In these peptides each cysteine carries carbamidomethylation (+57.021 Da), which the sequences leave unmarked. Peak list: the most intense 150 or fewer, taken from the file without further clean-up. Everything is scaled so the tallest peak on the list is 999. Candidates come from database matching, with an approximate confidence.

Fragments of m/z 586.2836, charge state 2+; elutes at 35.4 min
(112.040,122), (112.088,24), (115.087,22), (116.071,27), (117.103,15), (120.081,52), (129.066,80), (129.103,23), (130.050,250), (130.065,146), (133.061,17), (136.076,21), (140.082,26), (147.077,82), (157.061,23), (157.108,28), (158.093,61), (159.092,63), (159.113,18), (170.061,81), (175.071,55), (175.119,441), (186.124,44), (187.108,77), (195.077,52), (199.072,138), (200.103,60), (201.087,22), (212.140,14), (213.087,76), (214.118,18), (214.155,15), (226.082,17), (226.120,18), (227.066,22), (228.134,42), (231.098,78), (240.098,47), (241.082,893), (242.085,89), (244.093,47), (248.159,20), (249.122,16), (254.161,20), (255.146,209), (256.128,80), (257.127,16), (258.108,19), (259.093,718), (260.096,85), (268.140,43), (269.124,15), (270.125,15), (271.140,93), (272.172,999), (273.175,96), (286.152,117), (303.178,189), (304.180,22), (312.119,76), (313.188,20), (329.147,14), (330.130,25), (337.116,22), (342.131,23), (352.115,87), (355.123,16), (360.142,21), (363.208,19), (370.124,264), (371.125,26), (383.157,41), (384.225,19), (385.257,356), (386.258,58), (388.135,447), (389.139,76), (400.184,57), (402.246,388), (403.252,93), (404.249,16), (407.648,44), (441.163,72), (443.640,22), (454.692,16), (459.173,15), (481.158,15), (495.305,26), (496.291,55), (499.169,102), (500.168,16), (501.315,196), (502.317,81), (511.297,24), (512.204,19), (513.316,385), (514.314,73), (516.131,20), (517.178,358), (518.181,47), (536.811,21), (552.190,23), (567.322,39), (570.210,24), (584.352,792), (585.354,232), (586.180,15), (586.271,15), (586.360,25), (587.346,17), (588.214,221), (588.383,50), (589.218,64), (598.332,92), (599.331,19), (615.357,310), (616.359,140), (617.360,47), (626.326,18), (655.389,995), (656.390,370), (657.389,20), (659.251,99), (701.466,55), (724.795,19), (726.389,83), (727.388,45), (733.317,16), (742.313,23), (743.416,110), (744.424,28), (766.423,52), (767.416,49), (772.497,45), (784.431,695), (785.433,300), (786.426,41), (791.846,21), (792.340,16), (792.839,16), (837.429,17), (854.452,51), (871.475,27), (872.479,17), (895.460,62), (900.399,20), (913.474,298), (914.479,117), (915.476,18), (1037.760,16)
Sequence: [Acetyl]-SEEEAAQIPR
Reliability: confident, 99%
Modified residues: acetylation on the N-terminus | Formula: C48H78N14O20 | Calculated mass: 1170.5517 Da | Backbone bonds with an ion: 9 of 9 | Protein: Perilipin-5 (PLIN5, Q00G26) | Position in protein: 2-11 | Species: Homo sapiens | Observed mass: 1170.553 Da
Ions assigned:
175.119	y1
272.172	y2
385.257	y3
513.316	y4
584.352	y5
655.389	y6
784.431	y7
913.474	y8
130.050	b1
259.093	b2
388.135	b3
517.178	b4
588.214	b5
659.251	b6
900.399	b8
157.108	y1-H2O
158.093	y1-NH3
254.161	y2-H2O
255.146	y2-NH3
495.305	y4-H2O
496.291	y4-NH3
567.322	y5-NH3
766.423	y7-H2O
895.460	y8-H2O
241.082	b2-H2O
370.124	b3-H2O
499.169	b4-H2O
570.210	b5-H2O
231.098	a2
360.142	a3
200.103	int(AQ)
201.087	int(EA)
271.140	int(AAQ)
312.119	int(EEA-H2O)
313.188	int(AQI)
330.130	int(EEA)
384.225	int(AAQI)
400.184	int(EAAQ)
459.173	int(EEEA)
112.088	immonium R-NH3
242.085	b2-H2O 13C
260.096	b2 13C
273.175	y2 13C
371.125	b3-H2O 13C
386.258	y3 13C
389.139	b3 13C
500.168	b4-H2O 13C
514.314	y4 13C
518.181	b4 13C
585.354	y5 13C
586.360	y5 13C2
589.218	b5 13C
656.390	y6 13C
657.389	y6 13C2
785.433	y7 13C
914.479	y8 13C
915.476	y8 13C2

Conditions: Species of origin: Homo sapiens. Proteolysis was carried out with trypsin. The data were collected using HCD fragmentation.